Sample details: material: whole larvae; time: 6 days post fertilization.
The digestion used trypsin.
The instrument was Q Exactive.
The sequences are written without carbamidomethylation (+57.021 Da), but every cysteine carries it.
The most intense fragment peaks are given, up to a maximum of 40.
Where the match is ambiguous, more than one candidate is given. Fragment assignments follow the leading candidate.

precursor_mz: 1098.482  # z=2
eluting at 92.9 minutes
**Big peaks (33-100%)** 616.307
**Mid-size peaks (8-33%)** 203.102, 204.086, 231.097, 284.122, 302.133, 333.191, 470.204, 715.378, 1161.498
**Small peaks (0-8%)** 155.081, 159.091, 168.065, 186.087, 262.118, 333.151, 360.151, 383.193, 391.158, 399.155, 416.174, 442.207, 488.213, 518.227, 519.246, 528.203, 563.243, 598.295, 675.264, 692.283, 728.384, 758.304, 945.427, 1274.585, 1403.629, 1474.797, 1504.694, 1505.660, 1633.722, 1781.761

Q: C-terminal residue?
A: K (lysine).

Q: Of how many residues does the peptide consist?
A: Peptide length = 19 residues.

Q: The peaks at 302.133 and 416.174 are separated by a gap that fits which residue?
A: Difference 114.041, in line with asparagine (N) (residue mass 114.043).

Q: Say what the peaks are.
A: [(333.19, "y2 +WK"), (616.31, "y5 +PGE"), (715.38, "y6 +V"), (945.43, "y8 +DD"), (1161.50, "y10 +SE"), (1274.59, "y11 +I"), (1403.63, "y12 +E"), (1633.72, "y14 +ET"), (231.10, "b2 +TE"), (302.13, "b3 +A"), (416.17, "b4 +N"), (563.24, "b5 +F"), (692.28, "b6 +E"), (598.30, "y5-H2O"), (284.12, "b3-H2O"), (675.26, "b6-NH3"), (203.10, "a2"), (155.08, "int(PG)"), (186.09, "int(AN)"), (262.12, "int(NF)"), (333.15, "int(ANF)"), (383.19, "int(VPGE)"), (391.16, "int(NFE)"), (470.20, "int(PGEW)"), (159.09, "imm W")]

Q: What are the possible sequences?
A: TEANFETEISEDDVPGEWK (99%)

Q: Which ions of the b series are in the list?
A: b2, b3, b4, b5 and b6.

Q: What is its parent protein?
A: Titin isoform X1 (ttn.1, A0AC58GHJ4), residues 5686 to 5704.

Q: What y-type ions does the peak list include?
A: y2, y5, y6, y8, y10, y11, y12 and y14.